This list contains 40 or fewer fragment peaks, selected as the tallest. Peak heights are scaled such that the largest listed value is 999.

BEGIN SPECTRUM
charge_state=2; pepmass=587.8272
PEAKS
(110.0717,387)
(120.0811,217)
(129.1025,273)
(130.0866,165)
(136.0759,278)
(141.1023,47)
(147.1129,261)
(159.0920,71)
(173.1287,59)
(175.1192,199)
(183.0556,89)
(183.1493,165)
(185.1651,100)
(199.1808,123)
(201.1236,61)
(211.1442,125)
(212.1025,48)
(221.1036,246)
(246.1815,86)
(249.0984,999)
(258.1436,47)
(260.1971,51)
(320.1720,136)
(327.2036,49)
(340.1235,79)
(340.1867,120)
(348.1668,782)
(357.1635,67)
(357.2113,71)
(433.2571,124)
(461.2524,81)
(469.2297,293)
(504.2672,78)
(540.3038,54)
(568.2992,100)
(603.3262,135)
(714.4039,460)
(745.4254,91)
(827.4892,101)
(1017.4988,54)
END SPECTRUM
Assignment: (pyro)-QHVIPLEEVK (0.99)
Formula: C54H87N13O16
Calculated mass: 1173.6394 Da
Precursor mass error: +0.4 ppm
Cleavages seen: 6 of 9
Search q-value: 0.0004
Precursor neutral mass: 1173.640 Da
What each peak is: {"249.0984": "b2+", "348.1668": "b3+", "714.4039": "y6+", "110.0717": "Imm-H", "469.2297": "int PLEE", "129.1025": "y1-H2O+", "147.1129": "y1+", "221.1036": "a2+", "183.1493": "int IP-CO", "130.0866": "y1-NH3+", "320.1720": "a3+", "211.1442": "int IP", "433.2571": "a4+", "340.1867": "int PLE", "827.4892": "y7+", "568.2992": "int PLEEV", "246.1815": "y2+", "461.2524": "b4+", "504.2672": "y4+", "357.2113": "y3-H2O+"}

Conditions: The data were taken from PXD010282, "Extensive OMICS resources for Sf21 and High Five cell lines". Species listed for the study: Spodoptera frugiperda and Trichoplusia ni. Recorded for this sample: strain: Sf21; material: cells; extract: tryptic peptides, high pH reversed-phase prefractionated; method: MaxQuant Andromeda peak list, HCD FTMS. Digestion of the proteins employed trypsin. Fragment peaks have been charge-reduced to 1+ wherever their charge could be determined.